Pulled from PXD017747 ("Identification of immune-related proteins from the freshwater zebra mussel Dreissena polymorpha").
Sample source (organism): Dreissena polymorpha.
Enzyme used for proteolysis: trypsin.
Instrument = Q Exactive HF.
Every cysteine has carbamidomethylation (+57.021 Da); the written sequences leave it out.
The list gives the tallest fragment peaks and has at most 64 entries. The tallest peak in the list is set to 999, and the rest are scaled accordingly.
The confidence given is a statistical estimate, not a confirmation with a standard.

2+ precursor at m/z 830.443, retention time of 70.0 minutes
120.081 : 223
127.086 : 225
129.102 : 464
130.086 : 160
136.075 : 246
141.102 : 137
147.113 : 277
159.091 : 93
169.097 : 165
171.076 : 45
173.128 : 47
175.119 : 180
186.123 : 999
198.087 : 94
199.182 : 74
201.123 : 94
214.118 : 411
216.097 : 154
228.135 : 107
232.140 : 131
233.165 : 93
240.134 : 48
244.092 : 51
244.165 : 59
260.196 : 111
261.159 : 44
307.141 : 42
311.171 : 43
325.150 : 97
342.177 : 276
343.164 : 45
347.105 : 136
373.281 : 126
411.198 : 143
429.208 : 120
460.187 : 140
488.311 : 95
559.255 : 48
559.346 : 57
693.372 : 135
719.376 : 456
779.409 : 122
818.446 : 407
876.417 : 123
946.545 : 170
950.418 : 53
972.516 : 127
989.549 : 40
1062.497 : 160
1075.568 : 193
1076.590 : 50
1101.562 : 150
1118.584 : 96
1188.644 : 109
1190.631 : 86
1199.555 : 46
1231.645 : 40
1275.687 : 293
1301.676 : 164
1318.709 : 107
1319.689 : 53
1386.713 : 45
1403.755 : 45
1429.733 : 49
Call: NVQSLEK(+43.01)VCADLIK
Estimated confidence: probable, 90%
Modifications: carbamylation on K7 | Matched intensity: 59% | Backbone bonds with an ion: 12 of 13 | Protein's organism: Dreissena polymorpha | Neutral mass: 1658.871 Da | Stretches of unproven order: N1-V2
Ions assigned: 147.113 [y1], 260.196 [y2], 373.281 [y3], 488.311 [y4], 559.346 [y5], 719.376 [y6], 818.446 [y7], 989.549 [y8], 1118.584 [y9], 1318.709 [y11], 214.118 [b2], 342.177 [b3], 429.208 [b4], 129.102 [y1-H2O], 130.086 [y1-NH3], 972.516 [y8-NH3], 1101.562 [y9-NH3], 1301.676 [y11-NH3], 1429.733 [y12-NH3], 325.150 [b3-NH3], 411.198 [b4-H2O], 186.123 [a2], 173.128 [SL-CO internal], 198.087 [QS-H2O internal], 201.123 [SL internal], 216.097 [QS internal], 228.135 [VQ internal], 460.187 [CADL internal]